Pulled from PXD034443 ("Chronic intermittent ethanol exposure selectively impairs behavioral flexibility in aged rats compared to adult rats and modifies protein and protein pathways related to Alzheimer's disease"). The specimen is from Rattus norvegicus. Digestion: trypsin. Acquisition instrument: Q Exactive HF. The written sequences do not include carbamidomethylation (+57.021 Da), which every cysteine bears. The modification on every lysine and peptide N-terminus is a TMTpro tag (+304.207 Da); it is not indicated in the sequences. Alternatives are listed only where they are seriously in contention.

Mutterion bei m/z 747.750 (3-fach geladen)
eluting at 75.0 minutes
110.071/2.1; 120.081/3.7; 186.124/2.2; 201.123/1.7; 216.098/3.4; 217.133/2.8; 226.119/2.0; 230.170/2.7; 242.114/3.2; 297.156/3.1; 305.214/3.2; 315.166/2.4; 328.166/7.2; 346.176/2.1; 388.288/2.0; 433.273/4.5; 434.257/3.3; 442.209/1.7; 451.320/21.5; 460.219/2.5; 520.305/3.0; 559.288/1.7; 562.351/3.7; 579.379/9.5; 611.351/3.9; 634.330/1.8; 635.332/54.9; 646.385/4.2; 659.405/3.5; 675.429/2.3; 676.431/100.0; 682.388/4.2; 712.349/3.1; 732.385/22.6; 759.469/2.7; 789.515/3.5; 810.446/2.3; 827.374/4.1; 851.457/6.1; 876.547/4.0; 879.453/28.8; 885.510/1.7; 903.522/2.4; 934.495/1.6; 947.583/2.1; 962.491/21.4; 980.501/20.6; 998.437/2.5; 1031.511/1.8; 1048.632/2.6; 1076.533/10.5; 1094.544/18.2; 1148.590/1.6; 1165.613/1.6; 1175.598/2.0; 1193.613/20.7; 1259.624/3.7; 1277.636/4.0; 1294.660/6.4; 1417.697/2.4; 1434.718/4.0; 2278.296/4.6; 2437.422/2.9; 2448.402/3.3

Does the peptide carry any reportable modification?
The answer is no.

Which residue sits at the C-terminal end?
Lysine (K)

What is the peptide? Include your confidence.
{"QSDPFTNVTASLPQK": 0.99}

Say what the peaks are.
y1 451.320 | y2 579.379 | y3 676.431 | y4 789.515 | y5 876.547 | y6 947.583 | y7 1048.632 | b1 433.273 | b2 520.305 | b3 635.332 | b4 732.385 | b5 879.453 | b6 980.501 | b7 1094.544 | b8 1193.613 | b9 1294.660 | y2-NH3 562.351 | y3-NH3 659.405 | b6-H2O 962.491 | b7-H2O 1076.533 | b8-H2O 1175.598 | b9-NH3 1277.636 | b11-H2O 1434.718 | a5 851.457 | a8 1165.613 | internal VT 201.123 | internal TN 216.098 | internal PQ 226.119 | internal TNV-H2O 297.156 | internal TNV 315.166 | internal PFT-H2O 328.166 | internal PFT 346.176 | internal PFTN 460.219 | internal PFTNV 559.288 | F immonium 120.081 | tag ion 305.214

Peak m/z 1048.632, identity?
You are looking at y7 at m/z 1048.632, which corresponds to the last 7 residues (TASLPQK), charge 1+.

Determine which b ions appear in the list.
b1, b2, b3, b4, b5, b6, b7, b8 and b9.

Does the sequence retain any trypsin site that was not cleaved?
No.